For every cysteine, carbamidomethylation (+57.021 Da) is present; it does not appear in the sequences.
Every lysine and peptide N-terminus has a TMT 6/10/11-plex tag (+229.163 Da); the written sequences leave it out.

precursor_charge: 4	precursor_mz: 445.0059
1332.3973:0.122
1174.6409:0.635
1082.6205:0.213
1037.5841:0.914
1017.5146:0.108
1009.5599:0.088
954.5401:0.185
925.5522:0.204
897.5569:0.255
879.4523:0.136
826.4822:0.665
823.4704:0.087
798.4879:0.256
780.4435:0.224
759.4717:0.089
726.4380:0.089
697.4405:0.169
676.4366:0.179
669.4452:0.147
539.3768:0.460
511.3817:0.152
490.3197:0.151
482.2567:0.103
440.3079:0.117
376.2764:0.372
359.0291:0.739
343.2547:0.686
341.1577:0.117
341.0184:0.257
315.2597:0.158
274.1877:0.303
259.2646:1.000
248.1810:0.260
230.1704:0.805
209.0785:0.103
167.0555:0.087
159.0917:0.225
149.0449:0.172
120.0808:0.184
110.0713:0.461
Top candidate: IPVHM[Oxidation]VETINK plus a sodium ion in place of a proton (+21.982 Da), site not determined - fairly confident, 90%
Protein: RNA polymerase sigma factor SigA (sigA, P06224); Protein positions: 211-221; Neutral mass: 1775.994 Da
Peaks accounted for: {"y7-CH4SO": 1037.5841, "intact tag": 230.1704, "b1": 343.2547, "y8-CH4SO": 1174.6409, "Imm-H": 110.0713, "b3": 539.3768, "y1": 376.2764, "y6": 954.5401, "b4": 676.4366, "a1": 315.2597, "a3": 511.3817, "y2": 490.3197, "b2": 440.3079, "b5-CH4SO": 759.4717, "b7-CH4SO": 1009.5599, "b5": 823.4704}

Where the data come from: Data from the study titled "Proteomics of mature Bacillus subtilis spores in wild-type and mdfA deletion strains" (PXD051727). The sample under study is from Bacillus subtilis PY79. Recorded for this sample: strain: PY79; material: mature spores; extract: high pH reversed-phase peptide fraction; fraction: 5. Protease used: trypsin. Source instrument: Orbitrap Fusion.